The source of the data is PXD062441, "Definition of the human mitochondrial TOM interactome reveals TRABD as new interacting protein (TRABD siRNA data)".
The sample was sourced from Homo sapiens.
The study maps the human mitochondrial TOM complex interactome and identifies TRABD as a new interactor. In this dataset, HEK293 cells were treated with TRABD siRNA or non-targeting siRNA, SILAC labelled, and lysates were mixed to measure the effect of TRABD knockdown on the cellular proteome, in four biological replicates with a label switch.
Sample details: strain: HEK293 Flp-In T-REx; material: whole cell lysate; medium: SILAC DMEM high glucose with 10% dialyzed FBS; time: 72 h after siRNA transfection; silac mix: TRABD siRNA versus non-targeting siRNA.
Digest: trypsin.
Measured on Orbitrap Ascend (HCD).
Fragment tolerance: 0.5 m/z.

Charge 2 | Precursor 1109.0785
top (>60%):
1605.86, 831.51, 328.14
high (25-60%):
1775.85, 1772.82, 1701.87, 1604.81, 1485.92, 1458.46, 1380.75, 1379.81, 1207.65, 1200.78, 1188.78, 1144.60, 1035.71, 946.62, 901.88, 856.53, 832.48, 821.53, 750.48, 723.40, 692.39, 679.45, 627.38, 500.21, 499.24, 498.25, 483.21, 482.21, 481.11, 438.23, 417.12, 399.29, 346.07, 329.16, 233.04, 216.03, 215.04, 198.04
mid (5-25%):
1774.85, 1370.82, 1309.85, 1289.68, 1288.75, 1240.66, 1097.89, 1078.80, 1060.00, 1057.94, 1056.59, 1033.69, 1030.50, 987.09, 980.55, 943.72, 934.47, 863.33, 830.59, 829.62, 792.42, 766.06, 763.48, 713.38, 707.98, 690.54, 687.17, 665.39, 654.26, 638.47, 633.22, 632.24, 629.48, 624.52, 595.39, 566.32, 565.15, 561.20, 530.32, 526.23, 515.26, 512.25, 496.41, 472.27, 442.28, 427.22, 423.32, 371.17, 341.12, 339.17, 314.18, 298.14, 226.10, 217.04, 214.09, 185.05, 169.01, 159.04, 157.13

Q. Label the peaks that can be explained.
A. 438.23 y4 | 566.32 y5 | 679.45 y6 | 750.48 y7 | 821.53 y8 | 934.47 y9 | 1035.71 y10 | 1207.65 y12 | 1370.82 y13 | 1485.92 y14 | 1701.87 y16 | 1772.82 y17 | 233.04 b2 | 346.07 b3 | 215.04 b2-18 | 328.14 b3-18 | 427.22 b4-18 | 498.25 b5-18

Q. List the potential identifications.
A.
1. MTLVASEDYGDTLAAIQGLLK[+8.0142]: secure, 99%